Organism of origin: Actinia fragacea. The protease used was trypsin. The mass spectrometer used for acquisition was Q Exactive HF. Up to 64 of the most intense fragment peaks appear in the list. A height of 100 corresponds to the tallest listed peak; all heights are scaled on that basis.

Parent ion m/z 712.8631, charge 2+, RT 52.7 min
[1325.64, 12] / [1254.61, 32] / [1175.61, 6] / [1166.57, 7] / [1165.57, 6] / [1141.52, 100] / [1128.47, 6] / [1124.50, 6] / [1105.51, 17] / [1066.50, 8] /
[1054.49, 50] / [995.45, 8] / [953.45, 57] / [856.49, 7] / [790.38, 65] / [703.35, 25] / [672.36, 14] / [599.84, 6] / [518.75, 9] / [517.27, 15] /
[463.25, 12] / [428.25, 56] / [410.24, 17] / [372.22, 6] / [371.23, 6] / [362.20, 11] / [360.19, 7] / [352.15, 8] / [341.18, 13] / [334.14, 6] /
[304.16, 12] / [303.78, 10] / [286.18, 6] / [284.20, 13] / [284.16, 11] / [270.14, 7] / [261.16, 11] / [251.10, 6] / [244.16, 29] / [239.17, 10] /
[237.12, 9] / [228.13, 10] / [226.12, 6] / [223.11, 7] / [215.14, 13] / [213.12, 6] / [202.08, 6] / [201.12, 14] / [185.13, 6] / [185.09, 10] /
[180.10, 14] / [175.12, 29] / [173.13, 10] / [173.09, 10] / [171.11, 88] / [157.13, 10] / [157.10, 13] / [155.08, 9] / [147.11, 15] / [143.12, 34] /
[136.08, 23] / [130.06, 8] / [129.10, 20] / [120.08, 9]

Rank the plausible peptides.
VALSTYSWNVER
Conf.: 99%
Other candidates: none in contention

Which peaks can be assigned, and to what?
| m/z | ion |
|---|---|
| 175.12 | y1 |
| 304.16 | y2 |
| 517.27 | y4 |
| 703.35 | y5 |
| 790.38 | y6 |
| 953.45 | y7 |
| 1054.49 | y8 |
| 1141.52 | y9 |
| 1254.61 | y10 |
| 1325.64 | y11 |
| 171.11 | b2 |
| 284.20 | b3 |
| 371.23 | b4 |
| 518.75 | y8-H2O++ |
| 1124.50 | y9-NH3 |
| 143.12 | a2 |
| 157.13 | internal AL-CO |
| 173.13 | internal LS-CO |
| 185.13 | internal AL |
| 201.12 | internal LS |
| 223.11 | internal YS-CO |
| 251.10 | internal YS |
| 334.14 | internal STY-H2O |
| 352.15 | internal STY |
| 136.08 | immonium Y |

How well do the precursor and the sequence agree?
A theoretical m/z of 712.8621 puts the error at +1.5 ppm.

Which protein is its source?
E2 ubiquitin-conjugating enzyme (LOC116307418, A0A6P8J6M2, Actinia tenebrosa), residues 181 to 192.

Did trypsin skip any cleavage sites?
No.

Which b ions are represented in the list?
b2, b3 and b4.